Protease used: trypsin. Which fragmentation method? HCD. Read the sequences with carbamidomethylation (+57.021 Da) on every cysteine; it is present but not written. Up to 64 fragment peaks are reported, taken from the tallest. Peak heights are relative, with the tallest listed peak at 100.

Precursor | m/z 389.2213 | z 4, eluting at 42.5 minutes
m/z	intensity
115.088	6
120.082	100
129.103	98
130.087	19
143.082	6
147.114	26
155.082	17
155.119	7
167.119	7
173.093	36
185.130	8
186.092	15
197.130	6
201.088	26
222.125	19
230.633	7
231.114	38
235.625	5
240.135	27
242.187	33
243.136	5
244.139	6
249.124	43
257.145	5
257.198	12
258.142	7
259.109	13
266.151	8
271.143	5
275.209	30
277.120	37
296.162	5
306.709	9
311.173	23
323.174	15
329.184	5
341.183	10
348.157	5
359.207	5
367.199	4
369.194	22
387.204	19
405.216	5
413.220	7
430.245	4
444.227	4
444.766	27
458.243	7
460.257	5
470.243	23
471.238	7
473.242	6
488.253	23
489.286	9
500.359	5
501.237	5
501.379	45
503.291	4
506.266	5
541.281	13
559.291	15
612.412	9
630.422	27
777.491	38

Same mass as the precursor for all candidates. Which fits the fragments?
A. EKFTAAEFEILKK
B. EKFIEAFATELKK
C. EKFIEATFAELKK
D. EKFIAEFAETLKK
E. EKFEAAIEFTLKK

Answer: A

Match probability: 99%
Peak labels: 147.114 -> y1; 275.209 -> y2; 501.379 -> y4; 630.422 -> y5; 777.491 -> y6; 489.286 -> y8++; 405.216 -> b3; 506.266 -> b4; 129.103 -> y1-H2O; 130.087 -> y1-NH3; 257.198 -> y2-H2O; 612.412 -> y5-H2O; 306.709 -> y5-H2O++; 444.766 -> y7-H2O++; 240.135 -> b2-H2O; 387.204 -> b3-H2O; 488.253 -> b4-H2O; 559.291 -> b5-H2O; 115.088 -> int(AA-CO); 143.082 -> int(AA); 155.082 -> int(TA-H2O); 173.093 -> int(TA); 201.088 -> int(AE); 231.114 -> int(FT-H2O); 242.187 -> int(LK); 243.136 -> int(EI); 249.124 -> int(FT); 259.109 -> int(EF-H2O); 277.120 -> int(EF); 348.157 -> int(AEF); 503.291 -> int(FEIL); 120.082 -> Imm-F